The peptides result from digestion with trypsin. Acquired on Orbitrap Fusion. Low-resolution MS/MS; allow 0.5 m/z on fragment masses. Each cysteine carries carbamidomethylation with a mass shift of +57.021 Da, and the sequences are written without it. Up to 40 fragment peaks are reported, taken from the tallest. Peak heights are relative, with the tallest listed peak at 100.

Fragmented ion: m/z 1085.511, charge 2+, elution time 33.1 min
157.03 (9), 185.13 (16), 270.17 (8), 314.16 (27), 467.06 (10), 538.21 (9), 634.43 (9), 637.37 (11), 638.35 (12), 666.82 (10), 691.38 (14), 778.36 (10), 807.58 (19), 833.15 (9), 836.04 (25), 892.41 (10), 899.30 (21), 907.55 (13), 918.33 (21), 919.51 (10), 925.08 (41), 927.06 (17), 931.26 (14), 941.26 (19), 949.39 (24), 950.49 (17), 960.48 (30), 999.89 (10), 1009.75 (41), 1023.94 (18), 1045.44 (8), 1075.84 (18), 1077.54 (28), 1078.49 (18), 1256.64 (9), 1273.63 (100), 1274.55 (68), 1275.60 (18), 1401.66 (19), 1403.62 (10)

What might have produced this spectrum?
{"AIEVSGPDGAPVQGNSGGGGSSGGR": 0.99}

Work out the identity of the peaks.
y8+ 634.43; y9+ 691.38; y10+ 778.36; y11+ 892.41; y12+ 949.39; y13+ 1077.54; y15+ 1273.63; y17+ 1401.66; y19++ 807.58; y20++ 836.04; b2+ 185.13; b3+ 314.16; y15-NH3+ 1256.64; y1-H2O+ or a2+ 157.03; y15++ or b7-NH3+ 637.37; y12+ isotope 950.49; y13+ isotope 1078.49; y15+ isotope 1274.55